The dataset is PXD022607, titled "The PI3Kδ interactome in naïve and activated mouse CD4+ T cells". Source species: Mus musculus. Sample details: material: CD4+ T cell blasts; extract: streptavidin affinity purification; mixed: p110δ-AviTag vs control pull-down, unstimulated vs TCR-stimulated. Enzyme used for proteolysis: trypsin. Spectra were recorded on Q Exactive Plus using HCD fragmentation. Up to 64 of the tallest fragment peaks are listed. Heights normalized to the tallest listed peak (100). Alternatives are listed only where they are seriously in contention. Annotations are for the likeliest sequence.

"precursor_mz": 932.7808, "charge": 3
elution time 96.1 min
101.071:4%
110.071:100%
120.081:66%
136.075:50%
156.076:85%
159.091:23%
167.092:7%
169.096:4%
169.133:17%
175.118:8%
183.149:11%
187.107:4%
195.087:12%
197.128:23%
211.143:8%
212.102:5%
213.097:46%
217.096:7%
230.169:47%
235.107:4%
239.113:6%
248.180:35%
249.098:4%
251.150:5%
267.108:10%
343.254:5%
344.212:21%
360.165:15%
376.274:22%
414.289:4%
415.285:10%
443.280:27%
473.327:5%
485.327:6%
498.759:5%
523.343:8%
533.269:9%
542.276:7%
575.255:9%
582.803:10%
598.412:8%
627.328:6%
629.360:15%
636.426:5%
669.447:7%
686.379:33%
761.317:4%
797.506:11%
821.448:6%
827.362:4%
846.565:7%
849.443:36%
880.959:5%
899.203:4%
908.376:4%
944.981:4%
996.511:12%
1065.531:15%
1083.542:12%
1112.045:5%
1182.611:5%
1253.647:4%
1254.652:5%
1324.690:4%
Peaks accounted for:
- y1, 156.076
- y2, 213.097
- y3, 360.165
- y5, 575.255
- y7, 761.317
- b1, 344.212
- b2, 443.280
- b3, 629.360
- b4, 686.379
- b5, 849.443
- b6, 996.511
- b7, 1083.542
- b8, 1182.611
- b9, 1253.647
- b10, 1324.690
- b16^2, 944.981
- y2-H2O, 195.087
- b7-H2O, 1065.531
- a2, 415.285
- a5, 821.448
- SV-H2O internal, 169.096
- SV internal, 187.107
- FS-H2O internal, 217.096
- FS internal, 235.107
- HE-CO internal, 239.113
- HE-H2O internal, 249.098
- LH internal, 251.150
- HE internal, 267.108
- imm. Q, 101.071
- imm. H, 110.071
- imm. F, 120.081
- imm. Y, 136.075
- imm. W, 159.091
- cleaved tag, 230.169
- b9 iso1, 1254.652
Rank 1: [TMT6plex]-NVWGYFSVAAAGGLHEFADSQFGH
Conf.: 99%
Not ruled out: none close
Modified residues: a TMT 6/10/11-plex tag on the N-terminus; Calculated mass: 2795.3295 Da; Precursor error: -3.2 ppm; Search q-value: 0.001; Measured neutral mass: 2795.321 Da; Order not shown by the fragments: A11-E16, A18-D19, S20-Q21